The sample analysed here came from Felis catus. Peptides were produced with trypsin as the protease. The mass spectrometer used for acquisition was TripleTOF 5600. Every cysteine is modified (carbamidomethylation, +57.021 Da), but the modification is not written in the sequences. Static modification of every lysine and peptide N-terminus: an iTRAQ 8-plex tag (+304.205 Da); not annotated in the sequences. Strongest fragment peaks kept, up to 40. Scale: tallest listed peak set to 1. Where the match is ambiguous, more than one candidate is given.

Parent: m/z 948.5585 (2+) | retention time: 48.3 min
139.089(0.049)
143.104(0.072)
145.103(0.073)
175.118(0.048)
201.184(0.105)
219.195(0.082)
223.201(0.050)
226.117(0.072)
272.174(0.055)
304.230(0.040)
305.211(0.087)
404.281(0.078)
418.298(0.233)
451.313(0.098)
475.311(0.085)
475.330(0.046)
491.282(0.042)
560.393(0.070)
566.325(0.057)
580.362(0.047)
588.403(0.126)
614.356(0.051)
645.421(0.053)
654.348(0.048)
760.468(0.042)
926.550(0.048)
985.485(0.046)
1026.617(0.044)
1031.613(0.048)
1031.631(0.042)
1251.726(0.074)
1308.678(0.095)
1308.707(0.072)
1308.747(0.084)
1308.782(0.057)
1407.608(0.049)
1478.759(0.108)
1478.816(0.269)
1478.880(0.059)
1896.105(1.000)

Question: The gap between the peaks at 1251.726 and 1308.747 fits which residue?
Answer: Subtraction gives 57.021, which matches the residue mass of glycine (G) (57.021).

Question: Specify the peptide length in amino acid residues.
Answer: Peptide length = 16 residues.

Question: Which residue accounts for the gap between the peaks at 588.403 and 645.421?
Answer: Here the gap is 57.018, a match for glycine (G) with its residue mass of 57.021.

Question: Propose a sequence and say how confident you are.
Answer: LGLGPEVAQITGALPR (99%)

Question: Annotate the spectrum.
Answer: 175.12 [y1], 272.17 [y2], 614.36 [y6], 926.55 [y9], 1251.73 [y12], 1308.75 [y13], 1478.82 [y15], 418.30 [b1], 475.31 [b2], 588.40 [b3], 645.42 [b4], 305.21 [whole tag]